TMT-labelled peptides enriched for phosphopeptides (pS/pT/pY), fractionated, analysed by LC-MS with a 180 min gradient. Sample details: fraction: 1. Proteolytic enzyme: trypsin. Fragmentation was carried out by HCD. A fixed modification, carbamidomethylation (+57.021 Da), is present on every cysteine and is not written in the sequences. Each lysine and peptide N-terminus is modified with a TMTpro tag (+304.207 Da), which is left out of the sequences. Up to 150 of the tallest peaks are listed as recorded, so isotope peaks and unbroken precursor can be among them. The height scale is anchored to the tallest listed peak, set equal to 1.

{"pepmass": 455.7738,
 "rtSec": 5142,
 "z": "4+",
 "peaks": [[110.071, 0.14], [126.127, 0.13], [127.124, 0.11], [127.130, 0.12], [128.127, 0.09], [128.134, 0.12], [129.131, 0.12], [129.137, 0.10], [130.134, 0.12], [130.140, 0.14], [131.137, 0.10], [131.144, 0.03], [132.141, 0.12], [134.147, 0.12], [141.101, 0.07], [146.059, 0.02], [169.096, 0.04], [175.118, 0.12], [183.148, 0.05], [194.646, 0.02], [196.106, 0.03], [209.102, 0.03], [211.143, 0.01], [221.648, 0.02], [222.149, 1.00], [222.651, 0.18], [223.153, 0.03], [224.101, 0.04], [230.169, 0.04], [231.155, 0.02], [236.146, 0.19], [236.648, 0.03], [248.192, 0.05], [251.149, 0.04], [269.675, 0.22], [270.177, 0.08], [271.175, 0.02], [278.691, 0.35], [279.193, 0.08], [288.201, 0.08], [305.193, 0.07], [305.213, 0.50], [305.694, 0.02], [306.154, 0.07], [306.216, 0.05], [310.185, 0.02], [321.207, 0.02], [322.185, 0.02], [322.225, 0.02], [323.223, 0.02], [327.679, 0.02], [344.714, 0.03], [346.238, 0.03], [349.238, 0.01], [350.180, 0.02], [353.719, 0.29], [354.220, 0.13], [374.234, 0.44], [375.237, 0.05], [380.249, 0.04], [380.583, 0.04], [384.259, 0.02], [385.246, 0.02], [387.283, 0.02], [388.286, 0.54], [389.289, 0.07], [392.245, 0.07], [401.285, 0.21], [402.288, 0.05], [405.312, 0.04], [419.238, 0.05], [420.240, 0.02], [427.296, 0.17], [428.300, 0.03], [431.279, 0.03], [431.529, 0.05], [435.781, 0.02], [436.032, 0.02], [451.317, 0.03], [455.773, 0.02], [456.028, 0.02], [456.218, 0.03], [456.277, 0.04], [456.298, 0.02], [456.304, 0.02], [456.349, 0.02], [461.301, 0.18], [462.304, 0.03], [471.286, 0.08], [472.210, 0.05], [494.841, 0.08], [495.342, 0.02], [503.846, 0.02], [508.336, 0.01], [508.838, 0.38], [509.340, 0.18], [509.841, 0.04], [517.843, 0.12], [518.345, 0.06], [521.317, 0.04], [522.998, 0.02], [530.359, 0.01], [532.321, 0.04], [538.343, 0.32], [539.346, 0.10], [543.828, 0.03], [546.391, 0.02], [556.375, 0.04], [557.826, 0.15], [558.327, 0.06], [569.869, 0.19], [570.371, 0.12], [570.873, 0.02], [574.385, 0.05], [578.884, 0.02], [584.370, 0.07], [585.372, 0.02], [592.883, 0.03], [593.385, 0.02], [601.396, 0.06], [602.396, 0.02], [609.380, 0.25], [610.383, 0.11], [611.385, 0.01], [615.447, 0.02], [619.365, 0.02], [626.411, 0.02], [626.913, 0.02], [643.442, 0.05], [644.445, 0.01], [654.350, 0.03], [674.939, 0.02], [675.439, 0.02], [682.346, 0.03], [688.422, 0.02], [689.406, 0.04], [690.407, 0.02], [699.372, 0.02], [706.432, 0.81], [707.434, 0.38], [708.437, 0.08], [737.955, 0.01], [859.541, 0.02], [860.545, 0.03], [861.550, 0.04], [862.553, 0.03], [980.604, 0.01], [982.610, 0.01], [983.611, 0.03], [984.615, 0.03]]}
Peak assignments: 175.118 is y1 | 288.201 is y2 | 401.285 is y3 | 538.343 is y4 | 269.675 is y4²⁺ | 609.380 is y5 | 305.193 is y5²⁺ | 706.432 is y6 | 353.719 is y6²⁺ | 236.146 is y6³⁺ | 569.869 is y7²⁺ | 380.249 is y7³⁺ | 626.411 is y8²⁺ | 674.939 is y9²⁺ | 472.210 is b1 | 682.346 is b3 | 557.826 is b4²⁺ | 271.175 is y2-NH3 | 384.259 is y3-NH3 | 521.317 is y4-NH3 | 689.406 is y6-NH3 | 471.286 is b2-H3PO4 | 584.370 is b3-H3PO4 | 508.838 is b4-H3PO4²⁺ | 592.883 is b6-H3PO4²⁺ | 654.350 is a3 | 431.279 is precursor-H3PO4⁴⁺ | 455.773 is precursor⁴⁺ | 141.101 is int PA-CO | 169.096 is int PA | 183.148 is int PL-CO | 209.102 is int AH | 211.143 is int PL | 223.153 is int HL-CO | 251.149 is int HL | 306.154 is int PAH | 322.185 is int AHL | 419.238 is int PAHL | 530.359 is int KP | 532.321 is int PAHLL | 546.391 is int LK | 601.396 is int KPA | 643.442 is int PLK | 110.071 is immonium H | 305.213 is cleaved tag | 126.127 is reporter ion | 127.124 is reporter ion | 127.130 is reporter ion | 128.127 is reporter ion | 128.134 is reporter ion | 129.131 is reporter ion | 129.137 is reporter ion | 130.134 is reporter ion | 130.140 is reporter ion | 131.137 is reporter ion | 131.144 is reporter ion | 132.141 is reporter ion | 134.147 is reporter ion | 270.177 is y4²⁺ M+1 | 305.694 is y5²⁺ M+1 | 306.216 is cleaved tag M+1 | 354.220 is y6²⁺ M+1 | 380.583 is y7³⁺ M+1 | 402.288 is y3 M+1 | 420.240 is int PAHL M+1 | 431.529 is precursor-H3PO4⁴⁺ M+1 | 456.028 is precursor⁴⁺ M+1 | 456.277 is precursor⁴⁺ M+2 | 509.340 is b4-H3PO4²⁺ M+1 | 509.841 is b4-H3PO4²⁺ M+2 | 539.346 is y4 M+1 | 558.327 is b4²⁺ M+1 | 570.371 is y7²⁺ M+1 | 570.873 is y7²⁺ M+2 | 585.372 is b3-H3PO4 M+1 | 593.385 is b6-H3PO4²⁺ M+1 | 602.396 is int KPA M+1 | 610.383 is y5 M+1 | 611.385 is y5 M+2 | 626.913 is y8²⁺ M+1 | 644.445 is int PLK M+1 | 675.439 is y9²⁺ M+1 | 690.407 is y6-NH3 M+1 | 707.434 is y6 M+1 | 708.437 is y6 M+2
Best candidate: S[Phospho]PLKPAHLLR
Match confidence: confident
Chemical formula: C68[13C]14H141N18[15N]4O21P; Theoretical neutral mass: 1819.0730 Da; Intensity explained: 64%; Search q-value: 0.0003